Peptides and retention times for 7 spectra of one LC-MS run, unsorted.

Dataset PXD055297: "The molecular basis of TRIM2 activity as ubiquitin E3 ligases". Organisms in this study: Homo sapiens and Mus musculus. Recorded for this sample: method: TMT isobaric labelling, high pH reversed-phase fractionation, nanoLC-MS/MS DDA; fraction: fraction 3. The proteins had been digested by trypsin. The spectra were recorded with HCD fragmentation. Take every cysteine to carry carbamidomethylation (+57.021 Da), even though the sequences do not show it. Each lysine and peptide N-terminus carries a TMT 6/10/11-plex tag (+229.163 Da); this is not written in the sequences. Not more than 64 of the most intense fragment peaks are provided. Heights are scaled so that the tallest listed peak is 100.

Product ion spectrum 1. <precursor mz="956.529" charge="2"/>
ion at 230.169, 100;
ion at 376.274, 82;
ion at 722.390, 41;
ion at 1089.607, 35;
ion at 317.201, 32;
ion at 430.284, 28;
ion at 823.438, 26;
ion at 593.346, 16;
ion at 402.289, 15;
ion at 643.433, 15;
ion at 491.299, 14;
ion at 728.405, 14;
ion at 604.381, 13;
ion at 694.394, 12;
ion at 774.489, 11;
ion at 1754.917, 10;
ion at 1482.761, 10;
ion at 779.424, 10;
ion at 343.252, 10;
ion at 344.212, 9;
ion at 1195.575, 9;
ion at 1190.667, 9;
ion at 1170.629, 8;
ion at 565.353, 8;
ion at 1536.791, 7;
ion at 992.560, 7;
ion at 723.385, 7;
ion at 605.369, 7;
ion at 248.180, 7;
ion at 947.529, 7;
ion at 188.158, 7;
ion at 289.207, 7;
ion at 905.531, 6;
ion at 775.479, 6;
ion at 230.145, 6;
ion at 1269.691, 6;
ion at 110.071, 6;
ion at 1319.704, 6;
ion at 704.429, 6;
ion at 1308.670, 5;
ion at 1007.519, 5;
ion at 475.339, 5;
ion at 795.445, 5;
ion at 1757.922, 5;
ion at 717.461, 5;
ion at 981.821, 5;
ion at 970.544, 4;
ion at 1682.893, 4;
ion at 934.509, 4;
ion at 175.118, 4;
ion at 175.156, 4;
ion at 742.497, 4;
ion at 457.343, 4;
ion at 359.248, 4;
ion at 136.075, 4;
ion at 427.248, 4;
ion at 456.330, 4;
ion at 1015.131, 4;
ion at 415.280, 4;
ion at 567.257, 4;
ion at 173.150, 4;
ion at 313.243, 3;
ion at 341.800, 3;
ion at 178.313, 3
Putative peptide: SIYETPSMGLLDK (high, 99%)
Ions assigned:
Imm-Y 136.08
tag ion 230.17
a1 289.21
b1 317.20
y1-NH3 359.25
y1 376.27
a2 402.29
b2 430.28
y2 491.30
a3 565.35
b3 593.35
y3 604.38
a4 694.39
y4 717.46
b4 722.39
y5 774.49
a5 795.45
b5 823.44
y6 905.53
parent-H2O²⁺ 947.53
y7 992.56
b7 1007.52
y8 1089.61
y9 1190.67
b9 1195.58
b10 1308.67
y10 1319.70
y11 1482.76
b12 1536.79
Retention time: 78.3 min

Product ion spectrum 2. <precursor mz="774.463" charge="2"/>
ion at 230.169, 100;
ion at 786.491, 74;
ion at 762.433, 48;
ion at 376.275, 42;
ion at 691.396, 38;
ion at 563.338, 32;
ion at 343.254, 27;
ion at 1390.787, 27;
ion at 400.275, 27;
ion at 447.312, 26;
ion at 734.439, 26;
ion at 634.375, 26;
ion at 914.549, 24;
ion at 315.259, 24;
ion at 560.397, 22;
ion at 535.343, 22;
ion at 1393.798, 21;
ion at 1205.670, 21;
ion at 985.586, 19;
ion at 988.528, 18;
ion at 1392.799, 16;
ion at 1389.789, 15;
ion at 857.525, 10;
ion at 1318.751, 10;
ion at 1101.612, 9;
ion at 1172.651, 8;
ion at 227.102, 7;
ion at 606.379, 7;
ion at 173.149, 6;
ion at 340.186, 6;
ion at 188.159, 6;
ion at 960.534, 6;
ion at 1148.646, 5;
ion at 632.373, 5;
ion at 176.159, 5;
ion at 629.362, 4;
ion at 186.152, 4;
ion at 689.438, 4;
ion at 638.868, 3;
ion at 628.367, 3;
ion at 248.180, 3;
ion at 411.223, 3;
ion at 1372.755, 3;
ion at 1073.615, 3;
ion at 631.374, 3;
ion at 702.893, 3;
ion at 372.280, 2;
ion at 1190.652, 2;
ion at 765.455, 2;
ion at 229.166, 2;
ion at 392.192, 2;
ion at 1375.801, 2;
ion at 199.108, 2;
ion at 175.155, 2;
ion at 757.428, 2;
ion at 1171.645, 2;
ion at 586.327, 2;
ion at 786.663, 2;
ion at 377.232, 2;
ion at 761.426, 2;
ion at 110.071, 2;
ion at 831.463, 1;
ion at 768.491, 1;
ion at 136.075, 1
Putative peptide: LGYAGAPELAK (high, 99%)
Ions assigned:
Imm-Y 136.08
internal PE-CO 199.11
internal PE 227.10
tag ion 230.17
a1 315.26
internal PEL 340.19
b1 343.25
a2 372.28
y1 376.28
b2 400.28
internal APEL 411.22
y2 447.31
a3 535.34
y3 560.40
b3 563.34
a4 606.38
b4 634.38
y4 689.44
b5 691.40
a6 734.44
b6 762.43
parent-H2O²⁺ 765.46
y5 786.49
y6 857.53
y7 914.55
a8 960.53
y8 985.59
b8 988.53
a9 1073.62
b9 1101.61
y9 1148.65
b10 1172.65
y10 1205.67
Retention time: 59.7 min

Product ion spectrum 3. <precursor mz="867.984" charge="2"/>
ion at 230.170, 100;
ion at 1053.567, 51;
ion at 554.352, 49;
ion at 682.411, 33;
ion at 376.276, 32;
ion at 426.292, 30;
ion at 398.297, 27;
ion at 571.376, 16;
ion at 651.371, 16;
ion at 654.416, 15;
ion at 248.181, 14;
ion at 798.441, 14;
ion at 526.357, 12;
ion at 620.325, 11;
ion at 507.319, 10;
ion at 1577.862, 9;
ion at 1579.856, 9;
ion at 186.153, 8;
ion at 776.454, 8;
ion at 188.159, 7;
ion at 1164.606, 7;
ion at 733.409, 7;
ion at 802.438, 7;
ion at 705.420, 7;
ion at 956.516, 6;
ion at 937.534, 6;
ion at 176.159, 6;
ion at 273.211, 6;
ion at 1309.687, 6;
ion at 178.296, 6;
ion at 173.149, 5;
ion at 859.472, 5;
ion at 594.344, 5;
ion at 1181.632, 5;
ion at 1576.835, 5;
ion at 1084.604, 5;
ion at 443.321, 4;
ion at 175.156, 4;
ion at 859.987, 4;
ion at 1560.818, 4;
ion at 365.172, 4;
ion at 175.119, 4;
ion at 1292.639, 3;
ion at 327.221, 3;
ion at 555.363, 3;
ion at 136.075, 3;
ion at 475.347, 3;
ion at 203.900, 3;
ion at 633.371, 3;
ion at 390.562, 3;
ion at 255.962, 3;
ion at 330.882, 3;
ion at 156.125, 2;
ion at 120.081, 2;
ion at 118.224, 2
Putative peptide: PVQQPSAFGSMK (high, 99%)
Ions assigned:
Imm-F 120.08
tag ion 230.17
b1 327.22
y1 376.28
a2 398.30
b2 426.29
y2 507.32
a3 526.36
b3 554.35
y3 594.34
y4-H2O 633.37
y4 651.37
a4 654.42
b4 682.41
y5 798.44
parent-NH3²⁺ 859.47
b7 937.53
y7 956.52
y8 1053.57
b8 1084.60
y9-NH3 1164.61
y9 1181.63
y10-NH3 1292.64
y10 1309.69
Retention time: 53.9 min

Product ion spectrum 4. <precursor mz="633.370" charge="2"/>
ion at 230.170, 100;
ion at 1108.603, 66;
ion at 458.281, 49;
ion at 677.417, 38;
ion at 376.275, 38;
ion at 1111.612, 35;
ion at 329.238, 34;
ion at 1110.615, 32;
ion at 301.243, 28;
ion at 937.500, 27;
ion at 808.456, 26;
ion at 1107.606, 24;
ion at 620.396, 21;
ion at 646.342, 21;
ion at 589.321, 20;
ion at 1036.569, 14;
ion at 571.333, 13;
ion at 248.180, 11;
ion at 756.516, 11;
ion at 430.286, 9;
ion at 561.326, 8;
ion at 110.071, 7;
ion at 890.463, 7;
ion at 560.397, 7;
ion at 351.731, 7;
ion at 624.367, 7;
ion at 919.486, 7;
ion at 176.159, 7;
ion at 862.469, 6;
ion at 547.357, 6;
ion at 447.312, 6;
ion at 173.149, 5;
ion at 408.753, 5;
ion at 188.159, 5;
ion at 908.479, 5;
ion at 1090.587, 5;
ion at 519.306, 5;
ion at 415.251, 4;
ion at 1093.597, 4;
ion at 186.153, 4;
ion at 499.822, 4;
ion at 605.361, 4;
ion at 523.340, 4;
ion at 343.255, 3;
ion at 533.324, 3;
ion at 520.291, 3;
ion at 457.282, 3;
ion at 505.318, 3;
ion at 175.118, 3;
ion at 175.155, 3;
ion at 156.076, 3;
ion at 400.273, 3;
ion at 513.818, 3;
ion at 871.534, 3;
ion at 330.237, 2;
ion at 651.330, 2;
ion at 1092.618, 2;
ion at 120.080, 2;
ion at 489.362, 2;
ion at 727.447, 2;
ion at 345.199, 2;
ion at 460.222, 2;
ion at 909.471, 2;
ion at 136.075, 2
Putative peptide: VEMGPFK (high, 99%)
Ions assigned:
Imm-F 120.08
tag ion 230.17
a1 301.24
b1 329.24
y1 376.28
a2 430.29
b2 458.28
y2 523.34
a3 561.33
b3 589.32
y3 620.40
parent-H2O²⁺ 624.37
b4 646.34
y4 677.42
y5 808.46
a6 862.47
b6 890.46
y6-H2O 919.49
y6 937.50
Retention time: 59.8 min

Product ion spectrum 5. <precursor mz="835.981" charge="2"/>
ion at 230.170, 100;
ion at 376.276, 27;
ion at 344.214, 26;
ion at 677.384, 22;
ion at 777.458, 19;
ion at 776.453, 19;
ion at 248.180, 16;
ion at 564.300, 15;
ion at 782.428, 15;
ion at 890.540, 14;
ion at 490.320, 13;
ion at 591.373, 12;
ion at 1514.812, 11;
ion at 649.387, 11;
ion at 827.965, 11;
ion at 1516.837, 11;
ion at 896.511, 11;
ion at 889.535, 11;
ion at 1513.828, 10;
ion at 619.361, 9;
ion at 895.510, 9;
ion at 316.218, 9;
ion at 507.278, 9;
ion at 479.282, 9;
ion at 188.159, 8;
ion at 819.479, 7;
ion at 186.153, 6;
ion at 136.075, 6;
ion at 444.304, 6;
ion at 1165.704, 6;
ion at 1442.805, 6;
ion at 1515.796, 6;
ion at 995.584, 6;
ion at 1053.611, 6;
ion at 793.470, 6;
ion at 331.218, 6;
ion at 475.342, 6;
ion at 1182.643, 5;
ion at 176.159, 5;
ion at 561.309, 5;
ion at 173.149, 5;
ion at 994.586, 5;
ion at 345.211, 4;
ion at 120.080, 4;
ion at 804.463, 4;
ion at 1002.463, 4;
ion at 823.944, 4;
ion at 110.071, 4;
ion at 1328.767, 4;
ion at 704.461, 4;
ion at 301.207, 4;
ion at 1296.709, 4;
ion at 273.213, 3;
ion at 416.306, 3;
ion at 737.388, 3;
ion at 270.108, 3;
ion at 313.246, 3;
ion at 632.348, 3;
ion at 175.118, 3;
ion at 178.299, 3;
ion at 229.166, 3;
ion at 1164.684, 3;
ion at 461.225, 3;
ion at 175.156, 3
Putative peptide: NYGLVLYENK (high, 99%)
Ions assigned:
Imm-Y 136.08
tag ion 230.17
a1 316.22
b1 344.21
y1 376.28
a2 479.28
y2 490.32
b2 507.28
b3 564.30
y3 619.36
a4 649.39
b4 677.38
b5 776.45
b5 iso1 777.46
y4 782.43
b6 889.54
y5 895.51
y6 994.59
y8 1164.68
Retention time: 66.7 min

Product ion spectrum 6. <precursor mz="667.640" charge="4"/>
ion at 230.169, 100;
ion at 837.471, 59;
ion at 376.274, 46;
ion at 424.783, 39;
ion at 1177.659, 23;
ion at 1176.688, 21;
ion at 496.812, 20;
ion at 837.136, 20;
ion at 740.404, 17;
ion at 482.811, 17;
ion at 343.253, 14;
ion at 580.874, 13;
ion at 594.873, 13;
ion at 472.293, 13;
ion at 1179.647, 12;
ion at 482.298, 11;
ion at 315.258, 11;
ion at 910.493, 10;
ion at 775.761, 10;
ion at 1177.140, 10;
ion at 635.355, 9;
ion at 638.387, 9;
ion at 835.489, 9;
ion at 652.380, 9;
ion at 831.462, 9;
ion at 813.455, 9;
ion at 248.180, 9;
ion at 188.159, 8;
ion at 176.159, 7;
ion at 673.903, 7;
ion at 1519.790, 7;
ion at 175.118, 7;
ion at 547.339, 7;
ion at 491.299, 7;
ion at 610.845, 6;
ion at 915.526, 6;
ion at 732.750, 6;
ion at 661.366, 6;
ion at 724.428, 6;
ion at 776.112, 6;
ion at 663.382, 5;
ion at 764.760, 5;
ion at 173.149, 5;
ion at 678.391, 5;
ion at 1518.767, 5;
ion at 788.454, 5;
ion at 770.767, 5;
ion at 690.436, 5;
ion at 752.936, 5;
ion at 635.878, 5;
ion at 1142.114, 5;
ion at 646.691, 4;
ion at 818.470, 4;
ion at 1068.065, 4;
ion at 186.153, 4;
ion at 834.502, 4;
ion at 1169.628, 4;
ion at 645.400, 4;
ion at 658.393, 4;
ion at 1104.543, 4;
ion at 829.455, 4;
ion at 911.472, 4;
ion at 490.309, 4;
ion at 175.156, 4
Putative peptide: IEYKPVSATGAEDKDK (high, 99%)
Ions assigned:
tag ion 230.17
a1 315.26
b1 343.25
y1 376.27
y3²⁺ 424.78
b2 472.29
y4²⁺ 482.30
y2 491.30
b4²⁺ 496.81
b6²⁺ 594.87
y7²⁺ 610.85
b3 635.36
b7²⁺ 638.39
y8²⁺ 661.37
parent-NH3⁴⁺ 663.38
b8²⁺ 673.90
y13³⁺ 678.39
b9²⁺ 724.43
y14³⁺ 732.75
y10²⁺ 740.40
b10²⁺ 752.94
b15³⁺ 764.76
y15³⁺ 775.76
b11²⁺ 788.45
y12-H2O²⁺ 829.46
b13²⁺ 910.49
Retention time: 45.8 min

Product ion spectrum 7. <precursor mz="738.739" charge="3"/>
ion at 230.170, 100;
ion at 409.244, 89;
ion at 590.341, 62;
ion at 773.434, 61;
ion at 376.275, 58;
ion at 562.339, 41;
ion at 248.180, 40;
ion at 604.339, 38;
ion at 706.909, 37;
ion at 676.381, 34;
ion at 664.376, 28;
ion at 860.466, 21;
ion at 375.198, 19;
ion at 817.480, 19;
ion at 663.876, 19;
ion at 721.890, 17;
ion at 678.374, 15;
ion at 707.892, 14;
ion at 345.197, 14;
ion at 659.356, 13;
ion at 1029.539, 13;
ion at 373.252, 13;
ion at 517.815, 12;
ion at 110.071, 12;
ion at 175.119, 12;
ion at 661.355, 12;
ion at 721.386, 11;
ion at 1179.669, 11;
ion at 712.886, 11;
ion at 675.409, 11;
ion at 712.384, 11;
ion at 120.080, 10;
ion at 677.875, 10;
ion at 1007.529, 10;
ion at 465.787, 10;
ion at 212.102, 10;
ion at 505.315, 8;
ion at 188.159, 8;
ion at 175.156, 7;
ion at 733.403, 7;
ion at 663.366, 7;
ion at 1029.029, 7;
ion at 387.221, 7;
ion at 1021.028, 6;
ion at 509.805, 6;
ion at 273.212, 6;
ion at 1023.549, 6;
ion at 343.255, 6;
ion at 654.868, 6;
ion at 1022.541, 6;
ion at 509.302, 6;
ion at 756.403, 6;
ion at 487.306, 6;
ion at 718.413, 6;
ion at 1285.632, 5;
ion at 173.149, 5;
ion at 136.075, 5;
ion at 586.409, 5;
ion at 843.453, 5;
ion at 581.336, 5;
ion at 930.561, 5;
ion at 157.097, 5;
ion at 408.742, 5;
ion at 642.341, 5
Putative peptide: DKDISW(kyn)FSPNGEK (fairly high, 90%)
Ions assigned:
Imm-F 120.08
internal PN 212.10
tag ion 230.17
b1 345.20
y1 376.28
y5²⁺ 387.22
b3²⁺ 409.24
b4²⁺ 465.79
y2-H2O 487.31
y2 505.32
b5²⁺ 509.30
b5²⁺ iso1 509.81
y3 562.34
b6²⁺ 604.34
y4-NH3 659.36
y4 676.38
b7²⁺ 677.88
b7²⁺ iso1 678.37
b8-H2O²⁺ 712.38
b8-H2O²⁺ iso1 712.89
b8²⁺ 721.39
b8²⁺ iso1 721.89
y5-NH3 756.40
y5 773.43
b3 817.48
y6 860.47
b4 930.56
y7 1007.53
Retention time: 54.4 min